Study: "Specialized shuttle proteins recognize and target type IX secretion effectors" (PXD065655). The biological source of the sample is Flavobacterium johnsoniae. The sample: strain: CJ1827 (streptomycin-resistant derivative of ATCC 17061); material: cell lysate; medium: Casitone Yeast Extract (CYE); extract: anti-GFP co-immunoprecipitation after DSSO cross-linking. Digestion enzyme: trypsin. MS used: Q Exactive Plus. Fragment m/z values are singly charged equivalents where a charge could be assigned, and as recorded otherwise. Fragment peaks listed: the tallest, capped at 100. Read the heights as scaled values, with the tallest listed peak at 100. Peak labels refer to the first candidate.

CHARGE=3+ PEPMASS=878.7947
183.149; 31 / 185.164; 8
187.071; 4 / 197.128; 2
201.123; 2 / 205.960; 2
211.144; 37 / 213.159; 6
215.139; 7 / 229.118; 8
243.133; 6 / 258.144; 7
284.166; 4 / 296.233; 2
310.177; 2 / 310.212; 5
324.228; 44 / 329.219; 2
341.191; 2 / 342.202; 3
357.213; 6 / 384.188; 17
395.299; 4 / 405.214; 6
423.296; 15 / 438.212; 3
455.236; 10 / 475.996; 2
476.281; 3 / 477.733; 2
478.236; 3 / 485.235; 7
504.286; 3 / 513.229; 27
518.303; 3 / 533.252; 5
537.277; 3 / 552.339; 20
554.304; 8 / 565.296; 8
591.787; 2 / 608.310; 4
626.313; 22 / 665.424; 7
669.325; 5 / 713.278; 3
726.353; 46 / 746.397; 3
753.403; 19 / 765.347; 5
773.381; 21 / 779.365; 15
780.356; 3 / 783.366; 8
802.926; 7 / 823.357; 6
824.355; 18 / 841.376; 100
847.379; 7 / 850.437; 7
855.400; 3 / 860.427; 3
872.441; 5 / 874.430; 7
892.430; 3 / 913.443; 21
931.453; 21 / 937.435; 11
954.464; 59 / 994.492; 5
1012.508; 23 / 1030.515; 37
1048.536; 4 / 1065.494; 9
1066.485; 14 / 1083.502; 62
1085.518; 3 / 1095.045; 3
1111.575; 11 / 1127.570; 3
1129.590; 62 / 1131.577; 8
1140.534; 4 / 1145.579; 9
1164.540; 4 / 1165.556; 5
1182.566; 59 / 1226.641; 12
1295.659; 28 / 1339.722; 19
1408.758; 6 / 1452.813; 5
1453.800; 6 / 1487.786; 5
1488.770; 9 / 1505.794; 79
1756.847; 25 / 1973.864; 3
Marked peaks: 841.376 is y8 | 1505.794 is y14 | 1129.590 is b11 | 1083.502 is y10 | 1182.566 is y11 | 954.464 is y9 | 726.353 is y7 | 324.228 is PIL internal | 1030.515 is b10 | 211.144 is PI internal | 183.149 is PI-CO internal | 1295.659 is y12 | 513.229 is b5 | 1012.508 is b10-H2O | 626.313 is b6 | 913.443 is b9-H2O | 773.381 is b7 | 931.453 is b9 | 552.339 is PILVE internal | 1339.722 is b13 | 753.403 is y14++ | 824.355 is y8-NH3 | 384.188 is b4 | 423.296 is VPIL internal | 1066.485 is y10-NH3 | 1226.641 is b12 | 1111.575 is b11-H2O | 937.435 is y9-NH3 | 455.236 is y4 | 1065.494 is y10-H2O | 1488.770 is y14-NH3 | 185.164 is LV-CO internal | 565.296 is b11++ | 229.118 is VE internal | 554.304 is y5 | 258.144 is TGV internal | 485.235 is a5 | 665.424 is PILVEL internal | 215.139 is EL-CO internal | 802.926 is y15++ | 874.430 is b8 | 357.213 is TGVV internal | 405.214 is FTGV internal | 823.357 is y8-H2O | 1408.758 is y13 | 213.159 is LV internal | 243.133 is EL internal | 533.252 is y10-H2O++ | 1452.813 is b14 | 1487.786 is y14-H2O | 310.212 is VPI internal | 1165.556 is y11-NH3 | 669.325 is y6 | 608.310 is b6-H2O | 187.071 is GE internal | 537.277 is y5-NH3 | 342.202 is LVE internal | 478.236 is y9++ 13C | 438.212 is y4-NH3 | 341.191 is y3 | 201.123 is VE-CO internal | 591.787 is y11++ | 477.733 is y9++ | 197.128 is VP internal
Match: S[Dehydrated]KGEELFTGVVPILVELDGDVNGHK (75%); or SKGE[Dehydrated]ELFTGVVPILVELDGDVNGHK (10%); or something else (15%)
Protein: Green fluorescent protein (GFP, P42212)
Position in protein: 2-26
Taxon: Aequorea victoria
Neutral mass: 2633.362 Da